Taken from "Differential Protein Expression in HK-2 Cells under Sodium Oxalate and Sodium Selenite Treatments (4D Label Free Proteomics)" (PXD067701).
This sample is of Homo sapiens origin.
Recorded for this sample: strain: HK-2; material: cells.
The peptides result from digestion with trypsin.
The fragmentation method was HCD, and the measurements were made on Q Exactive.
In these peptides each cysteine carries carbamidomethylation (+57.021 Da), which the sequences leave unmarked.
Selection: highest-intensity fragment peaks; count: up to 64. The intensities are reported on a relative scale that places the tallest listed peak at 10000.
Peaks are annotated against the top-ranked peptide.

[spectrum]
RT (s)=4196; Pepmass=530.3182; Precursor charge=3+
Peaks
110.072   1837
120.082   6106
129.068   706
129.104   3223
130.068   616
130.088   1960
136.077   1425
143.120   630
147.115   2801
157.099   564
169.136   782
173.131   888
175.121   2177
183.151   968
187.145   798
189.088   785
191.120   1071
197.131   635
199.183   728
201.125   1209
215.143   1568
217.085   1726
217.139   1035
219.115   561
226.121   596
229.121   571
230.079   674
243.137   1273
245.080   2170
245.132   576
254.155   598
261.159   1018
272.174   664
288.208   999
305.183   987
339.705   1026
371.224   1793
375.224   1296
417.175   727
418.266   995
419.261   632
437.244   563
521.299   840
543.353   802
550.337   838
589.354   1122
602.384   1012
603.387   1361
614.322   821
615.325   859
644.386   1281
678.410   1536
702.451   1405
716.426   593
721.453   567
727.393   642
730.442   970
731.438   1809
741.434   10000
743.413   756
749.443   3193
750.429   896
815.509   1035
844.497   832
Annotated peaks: {"y_1": 175.121, "y_2": 288.208, "y_5": 644.386, "y_6": 741.434, "y_6²⁺": 371.224, "b_5": 550.337, "b_6": 678.410, "b_6²⁺": 339.705, "b_7": 749.443, "b_7²⁺": 375.224, "b_7-H2O": 731.438, "H immonium": 110.072}
Potential peptides:
1. LHSVLQAVPLNELR - 0.99
Elemental formula: C71H121N21O20
Error: +14.5 ppm
Intensity explained: 33%
Backbone bonds with an ion: 7 of 13
Source protein: 26S proteasome non-ATPase regulatory subunit 5 (PSMD5, Q16401)
Measured neutral mass: 1587.933 Da